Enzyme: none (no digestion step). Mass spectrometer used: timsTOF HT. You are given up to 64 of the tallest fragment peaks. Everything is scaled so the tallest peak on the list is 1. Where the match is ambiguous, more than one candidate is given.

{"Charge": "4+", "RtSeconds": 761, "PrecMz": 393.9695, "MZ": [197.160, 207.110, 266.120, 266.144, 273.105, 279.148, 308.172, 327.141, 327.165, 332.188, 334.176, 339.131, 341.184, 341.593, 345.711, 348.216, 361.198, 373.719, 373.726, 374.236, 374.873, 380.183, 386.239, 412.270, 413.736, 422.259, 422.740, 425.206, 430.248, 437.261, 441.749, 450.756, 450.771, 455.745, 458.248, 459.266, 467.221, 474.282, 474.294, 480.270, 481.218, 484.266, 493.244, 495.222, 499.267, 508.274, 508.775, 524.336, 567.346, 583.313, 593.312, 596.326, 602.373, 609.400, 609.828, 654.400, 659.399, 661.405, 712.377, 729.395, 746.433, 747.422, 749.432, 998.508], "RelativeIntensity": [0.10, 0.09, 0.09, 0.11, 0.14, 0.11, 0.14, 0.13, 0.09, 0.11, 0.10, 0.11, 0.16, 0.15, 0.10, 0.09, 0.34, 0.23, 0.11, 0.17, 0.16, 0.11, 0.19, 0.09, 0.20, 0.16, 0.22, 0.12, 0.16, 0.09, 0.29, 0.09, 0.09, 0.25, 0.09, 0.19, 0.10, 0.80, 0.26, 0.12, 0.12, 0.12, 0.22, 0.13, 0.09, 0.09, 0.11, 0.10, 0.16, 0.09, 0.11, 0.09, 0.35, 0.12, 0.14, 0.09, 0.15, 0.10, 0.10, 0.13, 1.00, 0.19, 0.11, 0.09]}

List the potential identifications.
TQKTVDGPSGKLWR (very high)

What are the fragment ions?
361.198 -> y_2 | 474.282 -> y_3 | 602.373 -> y_4 | 659.399 -> y_5 | 746.433 -> y_6 | 373.719 -> y_6^2 | 450.756 -> y_8^2 | 508.274 -> y_9^2 | 413.736 -> y_7-NH3^2 | 441.749 -> y_8-H2O^2 | 998.508 -> y_9-NH3 | 499.267 -> y_9-H2O^2 | 341.184 -> b_3-NH3 | 386.239 -> int SGKL

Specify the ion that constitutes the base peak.
At m/z 746.433: y_6, corresponding to the last 6 residues (SGKLWR), charge 1+.

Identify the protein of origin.
Glyceraldehyde-3-phosphate dehydrogenase (Gapdh, P16858), residues 182 to 195 (other genes whose proteins hold it: 2).

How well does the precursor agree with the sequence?
The calculated m/z equals 393.9678; accordingly, the error equals +4.4 ppm.